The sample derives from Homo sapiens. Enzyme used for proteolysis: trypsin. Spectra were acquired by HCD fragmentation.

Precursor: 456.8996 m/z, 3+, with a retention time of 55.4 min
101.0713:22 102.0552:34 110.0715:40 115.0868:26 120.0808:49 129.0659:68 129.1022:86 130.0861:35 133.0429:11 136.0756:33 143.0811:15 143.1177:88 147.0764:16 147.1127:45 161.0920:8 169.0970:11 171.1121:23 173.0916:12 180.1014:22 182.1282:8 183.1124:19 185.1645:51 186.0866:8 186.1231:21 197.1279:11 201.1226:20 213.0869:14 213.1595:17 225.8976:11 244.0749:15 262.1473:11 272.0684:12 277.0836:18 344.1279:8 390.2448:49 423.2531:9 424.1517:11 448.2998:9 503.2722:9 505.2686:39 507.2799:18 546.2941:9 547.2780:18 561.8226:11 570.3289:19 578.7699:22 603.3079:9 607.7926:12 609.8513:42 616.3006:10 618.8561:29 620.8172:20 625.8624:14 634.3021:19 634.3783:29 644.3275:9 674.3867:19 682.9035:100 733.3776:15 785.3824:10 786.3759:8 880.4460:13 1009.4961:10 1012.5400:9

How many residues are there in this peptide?
It contains 11 residues.

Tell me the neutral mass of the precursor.
With 1.00728 as the proton mass, (m/z − 1.00728) × 3 = 1367.677 Da.

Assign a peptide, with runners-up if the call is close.
#1 VLM[+15.9949]EFVEN[+0.9840]SRK | 99%

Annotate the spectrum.
102.0552 (E immonium), 120.0808 (F immonium), 129.1022 (y1-18), 130.0861 (y1-17), 147.1127 (y1), 185.1645 (a2), 213.1595 (b2), 390.2448 (y3), 424.1517 (int(M[+15.9949]EF)), 505.2686 (y4), 578.7699 (y9(2+)), 616.3006 (y5-18), 733.3776 (y6), 880.4460 (y7), 1009.4961 (y8)